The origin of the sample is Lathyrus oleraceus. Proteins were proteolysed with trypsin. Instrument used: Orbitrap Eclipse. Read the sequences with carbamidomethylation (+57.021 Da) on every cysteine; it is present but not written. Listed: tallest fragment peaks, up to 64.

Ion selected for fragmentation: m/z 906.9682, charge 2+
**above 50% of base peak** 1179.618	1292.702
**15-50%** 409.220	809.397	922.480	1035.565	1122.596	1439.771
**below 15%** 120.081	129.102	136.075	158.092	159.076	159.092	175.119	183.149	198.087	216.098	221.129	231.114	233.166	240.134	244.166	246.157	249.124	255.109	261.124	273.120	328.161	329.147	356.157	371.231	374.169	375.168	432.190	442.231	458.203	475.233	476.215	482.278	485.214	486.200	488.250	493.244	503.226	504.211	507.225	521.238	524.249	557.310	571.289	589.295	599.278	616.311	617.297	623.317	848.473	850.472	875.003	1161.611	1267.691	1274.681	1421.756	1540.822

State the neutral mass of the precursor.
That works out to 1811.922 Da: (m/z − 1.00728) × 2.

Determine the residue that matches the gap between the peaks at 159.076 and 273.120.
The spacing comes out at 114.044. That corresponds to asparagine (N), residue mass 114.043.

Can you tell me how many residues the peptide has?
Residues: 16.

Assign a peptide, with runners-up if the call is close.
TGNTFLGSLLWVDYAR - very high, 99%

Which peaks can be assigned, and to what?
1179.618,y10+
1292.702,y11+
409.220,y3+
922.480,y7+
809.397,y6+
1439.771,y12+
1122.596,y9+
1035.565,y8+
524.249,y4+
623.317,y5+
356.157,b4-H2O+
120.081,imm(F)
273.120,b3+
175.119,y1+
374.169,b4+
503.226,b5-H2O+
216.098,internal NT
1540.822,y13+
616.311,b6-H2O+
504.211,b5-NH3+
255.109,b3-H2O+
1161.611,y10-H2O+
249.124,internal TF
221.129,internal TF-CO
617.297,b6-NH3+
136.075,imm(Y)
246.157,y2+
521.238,b5+
159.076,b2+
159.092,imm(W)
371.231,internal LGSL
158.092,y1-NH3+
493.244,a5+
1274.681,y11-H2O+
198.087,internal NT-H2O
1421.756,y12-H2O+
231.114,internal TF-H2O
507.225,y4-NH3+

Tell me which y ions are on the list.
y1, y2, y3, y4, y5, y6, y7, y8, y9, y10, y11, y12 and y13.

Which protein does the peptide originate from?
Protein RETICULATA-RELATED 4 (KIW84_074924, A0A9D5A168, Pisum sativum), residues 356 to 371.